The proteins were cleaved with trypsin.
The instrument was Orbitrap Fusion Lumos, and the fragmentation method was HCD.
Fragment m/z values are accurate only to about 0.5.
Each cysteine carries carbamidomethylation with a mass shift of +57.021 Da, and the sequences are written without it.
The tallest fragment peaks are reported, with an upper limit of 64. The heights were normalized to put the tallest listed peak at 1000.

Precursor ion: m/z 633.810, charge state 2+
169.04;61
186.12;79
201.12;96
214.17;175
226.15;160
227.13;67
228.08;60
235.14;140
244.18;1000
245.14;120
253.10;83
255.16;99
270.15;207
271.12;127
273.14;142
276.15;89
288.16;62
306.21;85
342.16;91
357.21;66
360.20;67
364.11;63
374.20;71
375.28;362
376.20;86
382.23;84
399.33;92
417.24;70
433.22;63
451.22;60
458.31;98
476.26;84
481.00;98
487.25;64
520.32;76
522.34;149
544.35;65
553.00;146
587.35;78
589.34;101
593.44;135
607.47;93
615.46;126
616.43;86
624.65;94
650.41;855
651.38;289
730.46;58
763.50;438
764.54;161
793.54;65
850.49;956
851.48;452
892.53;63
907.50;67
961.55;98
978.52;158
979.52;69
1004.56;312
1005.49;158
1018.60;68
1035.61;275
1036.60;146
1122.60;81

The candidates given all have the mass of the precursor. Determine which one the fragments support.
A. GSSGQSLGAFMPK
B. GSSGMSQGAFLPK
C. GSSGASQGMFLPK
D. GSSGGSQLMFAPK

A.

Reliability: 99%
Marked peaks:
244.18  y2
375.28  y3
522.34  y4
593.44  y5
650.41  y6
763.50  y7
382.23  y7²⁺
850.49  y8
978.52  y9
1035.61  y10
1122.60  y11
417.24  b5
892.53  b10
226.15  y2-H2O
357.21  y3-H2O
961.55  y9-NH3
481.00  y9-H2O²⁺
1018.60  y10-NH3
553.00  y11-H2O²⁺
214.17  b3-H2O
399.33  b5-H2O
487.25  b6-NH3
476.26  a6
589.34  a7
376.20  y3 M+1
651.38  y6 M+1
764.54  y7 M+1
851.48  y8 M+1
979.52  y9 M+1
1036.60  y10 M+1